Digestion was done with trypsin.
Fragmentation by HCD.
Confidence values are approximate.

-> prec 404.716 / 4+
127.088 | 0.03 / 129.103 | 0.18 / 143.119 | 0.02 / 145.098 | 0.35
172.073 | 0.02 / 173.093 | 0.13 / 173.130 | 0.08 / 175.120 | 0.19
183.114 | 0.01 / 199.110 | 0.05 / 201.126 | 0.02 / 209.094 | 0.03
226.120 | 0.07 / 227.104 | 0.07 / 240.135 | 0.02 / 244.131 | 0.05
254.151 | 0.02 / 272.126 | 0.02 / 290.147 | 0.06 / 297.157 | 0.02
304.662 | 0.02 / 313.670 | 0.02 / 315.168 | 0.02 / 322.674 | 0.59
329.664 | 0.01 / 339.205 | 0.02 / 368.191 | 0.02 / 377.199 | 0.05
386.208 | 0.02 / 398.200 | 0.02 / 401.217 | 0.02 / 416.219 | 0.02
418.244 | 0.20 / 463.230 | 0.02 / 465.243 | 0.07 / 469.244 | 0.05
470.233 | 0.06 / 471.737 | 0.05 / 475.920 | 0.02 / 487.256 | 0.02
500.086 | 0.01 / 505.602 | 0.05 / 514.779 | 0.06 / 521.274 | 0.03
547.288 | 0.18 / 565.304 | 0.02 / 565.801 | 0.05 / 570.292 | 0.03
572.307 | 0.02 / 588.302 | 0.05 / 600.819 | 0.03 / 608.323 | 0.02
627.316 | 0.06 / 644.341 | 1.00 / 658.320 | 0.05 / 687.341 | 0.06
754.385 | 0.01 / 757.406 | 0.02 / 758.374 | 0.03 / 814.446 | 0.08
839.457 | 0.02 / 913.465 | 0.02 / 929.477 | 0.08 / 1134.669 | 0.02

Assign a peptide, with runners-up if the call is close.
* TADKATVN[Deamidated]GLPEKDR (99%)

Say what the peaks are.
175.120 (y1); 290.147 (y2); 418.244 (y3); 547.288 (y4); 644.341 (y5); 322.674 (y5^2); 814.446 (y7); 929.477 (y8); 465.243 (y8^2); 514.779 (y9^2); 565.304 (y10^2); 377.199 (y10^3); 600.819 (y11^2); 505.602 (y14^3); 173.093 (b2); 416.219 (b4); 487.256 (b5); 244.131 (b5^2); 588.302 (b6); 401.217 (y3-NH3); 627.316 (y5-NH3); 313.670 (y5-H2O^2); 469.244 (b5-H2O); 470.233 (b5-NH3); 570.292 (b6-H2O); 145.098 (a2); 173.130 (int TV-CO); 183.114 (int TV-H2O); 199.110 (int PE-CO); 201.126 (int TV); 209.094 (int PE-H2O); 227.104 (int PE); 272.126 (int VN[Deamidated]G); 315.168 (int ADK); 386.208 (int ADKA)

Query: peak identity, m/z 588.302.
m/z 588.302 = b6; the first 6 residues (TADKAT), charge 1+.

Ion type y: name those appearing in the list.
y1, y2, y3, y4, y5, y7, y8, y9, y10, y11 and y14.

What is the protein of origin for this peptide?
Leukocyte-associated immunoglobulin-like receptor 1 (LAIR1, Q6GTX8), residues 220 to 234.